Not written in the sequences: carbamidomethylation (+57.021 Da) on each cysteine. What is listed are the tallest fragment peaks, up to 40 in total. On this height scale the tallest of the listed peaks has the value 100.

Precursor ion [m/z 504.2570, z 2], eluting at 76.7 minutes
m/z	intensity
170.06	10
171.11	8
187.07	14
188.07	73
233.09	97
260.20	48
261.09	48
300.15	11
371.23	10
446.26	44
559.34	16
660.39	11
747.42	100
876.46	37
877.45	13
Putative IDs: {"MESTIEGLK": 0.55, "MESTLGELK": 0.30}
Peak annotations for the leading candidate: 171.11 int(GL), 187.07 int(EG), 233.09 a2, 260.20 y2, 261.09 b2, 300.15 int(IEG), 446.26 y4, 559.34 y5, 660.39 y6, 747.42 y7, 876.46 y8

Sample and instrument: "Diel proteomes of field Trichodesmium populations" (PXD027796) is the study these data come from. Recorded for this sample: organism: Trichodesmium; material: colonies of mixed morphology; setting: open ocean surface, subtropical Atlantic; extract: SDS protein extract, tryptic digest. Cleaved with trypsin. The data come from Q Exactive HF.